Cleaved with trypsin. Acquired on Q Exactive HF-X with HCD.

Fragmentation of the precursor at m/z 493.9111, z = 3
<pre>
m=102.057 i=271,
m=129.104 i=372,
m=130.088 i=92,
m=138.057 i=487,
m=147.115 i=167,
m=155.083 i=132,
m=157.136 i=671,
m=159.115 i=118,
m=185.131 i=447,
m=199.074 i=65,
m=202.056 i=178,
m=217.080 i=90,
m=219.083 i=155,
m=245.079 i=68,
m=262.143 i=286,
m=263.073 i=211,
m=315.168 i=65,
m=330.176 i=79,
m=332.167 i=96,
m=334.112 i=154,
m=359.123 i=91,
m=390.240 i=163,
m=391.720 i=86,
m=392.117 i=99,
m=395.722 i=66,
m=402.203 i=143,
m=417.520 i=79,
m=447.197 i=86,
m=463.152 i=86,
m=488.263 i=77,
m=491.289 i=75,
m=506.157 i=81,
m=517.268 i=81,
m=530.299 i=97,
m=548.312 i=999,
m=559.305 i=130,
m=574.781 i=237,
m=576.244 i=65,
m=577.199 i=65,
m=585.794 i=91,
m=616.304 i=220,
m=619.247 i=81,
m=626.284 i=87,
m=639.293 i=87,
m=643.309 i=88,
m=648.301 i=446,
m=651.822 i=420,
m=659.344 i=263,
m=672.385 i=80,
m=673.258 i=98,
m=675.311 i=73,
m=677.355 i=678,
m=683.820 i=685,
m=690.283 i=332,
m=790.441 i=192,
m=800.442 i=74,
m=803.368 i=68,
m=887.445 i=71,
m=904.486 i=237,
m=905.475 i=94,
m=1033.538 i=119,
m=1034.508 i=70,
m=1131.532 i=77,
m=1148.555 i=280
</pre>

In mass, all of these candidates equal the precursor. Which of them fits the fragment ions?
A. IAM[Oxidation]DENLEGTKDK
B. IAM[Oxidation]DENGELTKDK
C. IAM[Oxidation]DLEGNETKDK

Which one? A, IAM[Oxidation]DENLEGTKDK. For the b and y ions, the match counts are 20 for A, 17 for B and 12 for C.

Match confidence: confident
Peaks accounted for: y1 at 147.115, y2 at 262.143, y3 at 390.240, y4 at 491.289, y5 at 548.312, y6 at 677.355, y7 at 790.441, y7²⁺ at 395.722, y8 at 904.486, y9 at 1033.538, y9²⁺ at 517.268, y10 at 1148.555, y10²⁺ at 574.781, y11²⁺ at 648.301, y12²⁺ at 683.820, b2 at 185.131, b3 at 332.167, b4 at 447.197, b5 at 576.244, b6 at 690.283, b7 at 803.368, y1-H2O at 129.104, y1-NH3 at 130.088, y5-H2O at 530.299, y6-H2O at 659.344, y6-H2O²⁺ at 330.176, y10-NH3 at 1131.532, y11-CH4SO²⁺ at 616.304, y11-H2O²⁺ at 639.293, y12-CH4SO²⁺ at 651.822, y12-NH3²⁺ at 675.311, b6-CH4SO at 626.284, b6-NH3 at 673.258, a2 at 157.136, internal AM[Oxidation] at 219.083, internal DE at 245.079, internal M[Oxidation]D at 263.073, internal AM[Oxidation]D at 334.112, internal DEN at 359.123, internal M[Oxidation]DE at 392.117, internal GTKD at 402.203, internal AM[Oxidation]DE at 463.152, E immonium at 102.057
Probably mixed in: SVQIAGQQR, 2+, precursor 493.78. Ions: b3 at 315.168, y4 at 488.263, y5 at 559.305, y6 at 672.385, y7 at 800.442